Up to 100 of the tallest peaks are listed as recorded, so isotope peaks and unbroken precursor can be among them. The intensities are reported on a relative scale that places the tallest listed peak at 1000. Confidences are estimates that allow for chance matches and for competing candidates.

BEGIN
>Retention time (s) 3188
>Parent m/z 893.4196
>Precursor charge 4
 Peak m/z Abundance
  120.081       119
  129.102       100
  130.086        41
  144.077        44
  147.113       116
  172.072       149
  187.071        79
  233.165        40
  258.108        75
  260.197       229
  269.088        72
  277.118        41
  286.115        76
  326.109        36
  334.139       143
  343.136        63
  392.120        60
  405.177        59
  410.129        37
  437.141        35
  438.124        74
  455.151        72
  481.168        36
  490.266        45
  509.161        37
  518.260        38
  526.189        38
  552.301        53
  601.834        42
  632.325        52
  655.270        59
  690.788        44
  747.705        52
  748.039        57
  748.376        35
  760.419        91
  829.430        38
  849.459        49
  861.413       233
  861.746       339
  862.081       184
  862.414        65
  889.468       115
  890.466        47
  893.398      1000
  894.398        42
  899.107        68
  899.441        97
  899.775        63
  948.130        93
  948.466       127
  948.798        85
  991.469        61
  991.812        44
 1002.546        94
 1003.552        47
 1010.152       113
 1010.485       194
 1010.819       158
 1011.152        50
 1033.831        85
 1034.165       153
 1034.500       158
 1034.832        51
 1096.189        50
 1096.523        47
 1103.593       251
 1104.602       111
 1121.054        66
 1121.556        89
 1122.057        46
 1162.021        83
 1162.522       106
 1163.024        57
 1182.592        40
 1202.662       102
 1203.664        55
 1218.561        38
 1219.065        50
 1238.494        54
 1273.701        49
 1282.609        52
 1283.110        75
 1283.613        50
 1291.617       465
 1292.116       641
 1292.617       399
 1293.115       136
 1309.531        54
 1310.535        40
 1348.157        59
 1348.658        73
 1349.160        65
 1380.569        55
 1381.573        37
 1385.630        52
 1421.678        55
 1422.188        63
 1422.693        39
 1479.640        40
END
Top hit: NGNGEAGEFLPEDFRDGEYEAAVTLEKQEDLK
Estimated probability: 99%
PTMs: none
Precursor mass error: +1.6 ppm
Matched intensity: 73%
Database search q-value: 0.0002
Protein: Ankyrin repeat domain-containing protein 1 (ANKRD1, Q15327)
Species: Homo sapiens
Observed mass: 3569.649 Da
Fragment ions: imm(F) = 120.08 | y1-H2O = 129.10 | y1-NH3 = 130.09 | a2 = 144.08 | y1 = 147.11 | b2 = 172.07 | internal GE = 187.07 | internal QE = 258.11 | y2 = 260.20 | b3-NH3 = 269.09 | internal EF = 277.12 | b3 = 286.12 | b4-NH3 = 326.11 | internal GEF = 334.14 | b4 = 343.14 | internal AGEF = 405.18 | b5-NH3 = 455.15 | b6-NH3 = 526.19 | y9(2+) = 552.30 | y10(2+) = 601.83 | y5 = 632.33 | y19(3+) = 747.71 | y19(3+) M+1 = 748.04 | y19(3+) M+2 = 748.38 | y6 = 760.42 | y22(3+) = 861.41 | y22(3+) M+1 = 861.75 | y22(3+) M+2 = 862.08 | y22(3+) M+3 = 862.41 | y7 = 889.47 | y7 M+1 = 890.47 | y23(3+) = 899.11 | y23(3+) M+1 = 899.44 | y23(3+) M+2 = 899.78 | y24(3+) = 948.13 | y24(3+) M+1 = 948.47 | y24(3+) M+2 = 948.80 | y8 = 1002.55 | y8 M+1 = 1003.55 | y26(3+) = 1010.15 | y26(3+) M+1 = 1010.49 | y26(3+) M+2 = 1010.82 | y26(3+) M+3 = 1011.15 | y27(3+) = 1033.83 | y27(3+) M+1 = 1034.17 | y27(3+) M+2 = 1034.50 | y27(3+) M+3 = 1034.83 | y9 = 1103.59 | y9 M+1 = 1104.60 | y19(2+) = 1121.05 | y19(2+) M+1 = 1121.56 | y19(2+) M+2 = 1122.06 | y10 = 1202.66 | y10 M+1 = 1203.66 | y11 = 1273.70 | y22-H2O(2+) = 1282.61 | y22-H2O(2+) M+1 = 1283.11 | y22-H2O(2+) M+2 = 1283.61 | y22(2+) = 1291.62 | y22(2+) M+1 = 1292.12 | y22(2+) M+2 = 1292.62 | y22(2+) M+3 = 1293.12 | y23(2+) = 1348.16 | y23(2+) M+1 = 1348.66 | y23(2+) M+2 = 1349.16

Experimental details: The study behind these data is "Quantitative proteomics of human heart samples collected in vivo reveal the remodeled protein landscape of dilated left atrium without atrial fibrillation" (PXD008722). The sample was obtained from Homo sapiens. Experimental condition: material: right atrium biopsy; clinical group: mitral valve regurgitation; fraction: 8. Protein digestion was performed with trypsin. The mass spectrometer used was Q Exactive, with HCD as the fragmentation method.